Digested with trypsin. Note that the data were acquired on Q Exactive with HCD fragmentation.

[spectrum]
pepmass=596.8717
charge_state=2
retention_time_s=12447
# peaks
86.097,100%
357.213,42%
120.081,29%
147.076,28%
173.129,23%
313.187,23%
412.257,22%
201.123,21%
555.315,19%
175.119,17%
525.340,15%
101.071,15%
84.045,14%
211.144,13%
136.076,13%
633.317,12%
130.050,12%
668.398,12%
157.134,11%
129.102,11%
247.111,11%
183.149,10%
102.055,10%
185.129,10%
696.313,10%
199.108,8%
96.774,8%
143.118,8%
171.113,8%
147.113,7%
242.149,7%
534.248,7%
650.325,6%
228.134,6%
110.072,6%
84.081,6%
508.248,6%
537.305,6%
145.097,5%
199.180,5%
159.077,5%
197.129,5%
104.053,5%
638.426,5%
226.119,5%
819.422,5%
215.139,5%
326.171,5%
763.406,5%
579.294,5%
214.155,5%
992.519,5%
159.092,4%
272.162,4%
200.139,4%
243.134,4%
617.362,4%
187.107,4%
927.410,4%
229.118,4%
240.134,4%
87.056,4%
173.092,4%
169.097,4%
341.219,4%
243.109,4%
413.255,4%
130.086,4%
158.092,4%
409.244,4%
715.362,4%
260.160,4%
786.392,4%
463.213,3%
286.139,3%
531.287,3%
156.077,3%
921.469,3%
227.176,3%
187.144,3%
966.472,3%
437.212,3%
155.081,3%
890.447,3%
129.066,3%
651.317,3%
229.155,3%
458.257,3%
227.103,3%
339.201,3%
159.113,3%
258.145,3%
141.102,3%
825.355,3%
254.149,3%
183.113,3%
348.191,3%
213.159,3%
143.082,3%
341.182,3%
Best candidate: AIQVLIPTPLQ [firm]
Modifications: none
Error: +5.1 ppm
Intensity explained: 44%
Bonds covered: 9 of 10
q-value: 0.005
Specificity: one end was not made by the enzyme
Fragment annotation: y1 = 147.076, y2 = 260.160, y3 = 357.213, y4 = 458.257, y5 = 555.315, y6 = 668.398, b2 = 185.129, b3 = 313.187, b4 = 412.257, b5 = 525.340, b6 = 638.426, y1-H2O = 129.066, y1-NH3 = 130.050, y2-H2O = 242.149, y2-NH3 = 243.134, y3-H2O = 339.201, y5-H2O = 537.305, a2 = 157.134, int. IQV = 341.219, int. IPTP = 409.244, imm(Q-NH3) = 84.045, imm(L/I) = 86.097, imm(Q) = 101.071